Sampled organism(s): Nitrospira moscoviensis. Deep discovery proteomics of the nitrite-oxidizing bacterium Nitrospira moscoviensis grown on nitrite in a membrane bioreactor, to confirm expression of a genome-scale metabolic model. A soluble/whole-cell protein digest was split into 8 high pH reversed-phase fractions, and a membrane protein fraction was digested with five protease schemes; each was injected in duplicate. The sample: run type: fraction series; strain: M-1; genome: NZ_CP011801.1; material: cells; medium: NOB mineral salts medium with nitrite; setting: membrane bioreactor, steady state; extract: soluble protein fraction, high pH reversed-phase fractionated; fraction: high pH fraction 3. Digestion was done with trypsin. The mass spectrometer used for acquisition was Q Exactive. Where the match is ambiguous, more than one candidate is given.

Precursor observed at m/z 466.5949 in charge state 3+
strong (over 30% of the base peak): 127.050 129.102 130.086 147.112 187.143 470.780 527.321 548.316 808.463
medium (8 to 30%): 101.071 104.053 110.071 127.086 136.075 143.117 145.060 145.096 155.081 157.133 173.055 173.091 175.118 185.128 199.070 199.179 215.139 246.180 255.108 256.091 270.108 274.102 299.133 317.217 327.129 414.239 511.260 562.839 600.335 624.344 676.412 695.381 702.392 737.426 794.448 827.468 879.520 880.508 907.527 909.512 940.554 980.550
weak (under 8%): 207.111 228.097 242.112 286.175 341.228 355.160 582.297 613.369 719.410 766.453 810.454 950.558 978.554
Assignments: y1 +K 147.11; y2 +V 246.18; y3 +A 317.22; y6 +PAD 600.34; y8 +AR 827.47; y8 2+ 414.24; y9 +L 940.55; y9 2+ 470.78; y10 2+ +I 527.32; y11 2+ +A 562.84; y12 2+ +T 613.37; b2 +GD 173.06; b3 +T 274.10; y1-H2O 129.10; y1-NH3 130.09; b3-H2O 256.09; b4-H2O 327.13; a2 145.06; internal TA-CO 145.10; internal TA-H2O 155.08; internal AI-CO 157.13; internal TA 173.09; internal AI 185.13; internal TAI 286.18; internal LAR 341.23; internal PADA 355.16
Rank 1: GDTAILARPADAVK
Probability: 99%
Other candidates: none
Modified residues: none; Chemical formula: C60H104N18O20; Error: -3.3 ppm; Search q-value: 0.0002; Protein: Arsenate reductase (arsC, A0A0K2GC24); Protein positions: 100-113; Stretches of unproven order: G1-D2, A7-R8, P9-D11